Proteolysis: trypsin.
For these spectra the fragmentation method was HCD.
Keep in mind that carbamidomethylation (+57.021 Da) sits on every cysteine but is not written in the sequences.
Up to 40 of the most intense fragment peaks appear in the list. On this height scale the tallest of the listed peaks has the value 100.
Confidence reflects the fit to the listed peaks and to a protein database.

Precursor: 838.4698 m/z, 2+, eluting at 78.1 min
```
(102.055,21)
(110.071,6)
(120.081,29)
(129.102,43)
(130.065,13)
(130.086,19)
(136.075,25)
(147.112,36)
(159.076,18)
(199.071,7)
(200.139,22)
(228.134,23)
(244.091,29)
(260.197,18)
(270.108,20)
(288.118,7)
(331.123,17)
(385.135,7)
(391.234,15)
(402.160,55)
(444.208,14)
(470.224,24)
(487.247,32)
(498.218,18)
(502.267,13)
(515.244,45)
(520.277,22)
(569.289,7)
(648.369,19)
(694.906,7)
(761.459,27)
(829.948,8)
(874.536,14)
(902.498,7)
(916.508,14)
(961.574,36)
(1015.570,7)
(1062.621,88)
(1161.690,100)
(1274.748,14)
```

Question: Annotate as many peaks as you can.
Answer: 147.112 = y1 +K | 260.197 = y2 +L | 391.234 = y3 +M | 520.277 = y4 +E | 648.369 = y5 +K | 761.459 = y6 +L | 874.536 = y7 +I | 961.574 = y8 +S | 1062.621 = y9 +T | 1161.690 = y10 +V | 694.906 = y12(2+) +NI | 159.076 = b2 +AS | 288.118 = b3 +E | 402.160 = b4 +N | 515.244 = b5 +I | 129.102 = y1-18 | 130.086 = y1-17 | 502.267 = y4-18 | 270.108 = b3-18 | 385.135 = b4-17 | 498.218 = b5-17 | 487.247 = a5 | 829.948 = parent-17(2+) | 200.139 = internal-NI-28 | 228.134 = internal-NI | 244.091 = internal-EN | 331.123 = internal-SEN | 444.208 = internal-SENI | 102.055 = E immonium

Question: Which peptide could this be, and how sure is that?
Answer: ASENIVTSILKEMLK [very strong]